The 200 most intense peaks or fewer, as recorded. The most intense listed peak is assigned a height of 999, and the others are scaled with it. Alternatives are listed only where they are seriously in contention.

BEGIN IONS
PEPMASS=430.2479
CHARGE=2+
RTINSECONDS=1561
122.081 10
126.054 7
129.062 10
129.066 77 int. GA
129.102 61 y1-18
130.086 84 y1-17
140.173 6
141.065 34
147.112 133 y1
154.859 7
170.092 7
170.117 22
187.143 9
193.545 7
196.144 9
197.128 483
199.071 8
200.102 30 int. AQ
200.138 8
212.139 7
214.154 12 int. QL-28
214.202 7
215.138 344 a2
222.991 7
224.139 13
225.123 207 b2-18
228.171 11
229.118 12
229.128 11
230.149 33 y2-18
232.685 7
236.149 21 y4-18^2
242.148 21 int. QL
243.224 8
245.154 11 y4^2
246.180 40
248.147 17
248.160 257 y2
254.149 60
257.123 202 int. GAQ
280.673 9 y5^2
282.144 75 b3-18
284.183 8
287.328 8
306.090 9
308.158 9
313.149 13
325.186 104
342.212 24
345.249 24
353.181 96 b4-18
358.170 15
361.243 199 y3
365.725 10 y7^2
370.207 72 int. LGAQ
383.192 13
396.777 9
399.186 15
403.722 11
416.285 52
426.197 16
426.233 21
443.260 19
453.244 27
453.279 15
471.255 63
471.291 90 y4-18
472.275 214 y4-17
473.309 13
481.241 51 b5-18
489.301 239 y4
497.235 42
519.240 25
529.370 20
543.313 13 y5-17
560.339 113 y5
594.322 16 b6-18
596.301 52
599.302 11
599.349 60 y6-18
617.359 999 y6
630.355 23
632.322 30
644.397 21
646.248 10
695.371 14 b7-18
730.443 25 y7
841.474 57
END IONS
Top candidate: ELGAQLTK - confident
Modifications: none
Theoretical neutral mass: 858.4811 Da
Precursor error: +0.2 ppm
Precursor neutral mass: 858.481 Da

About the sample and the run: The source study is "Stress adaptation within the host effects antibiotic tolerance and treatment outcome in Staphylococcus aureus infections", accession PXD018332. Biological source: Staphylococcus aureus. The protease here was trypsin. Which instrument? Q Exactive.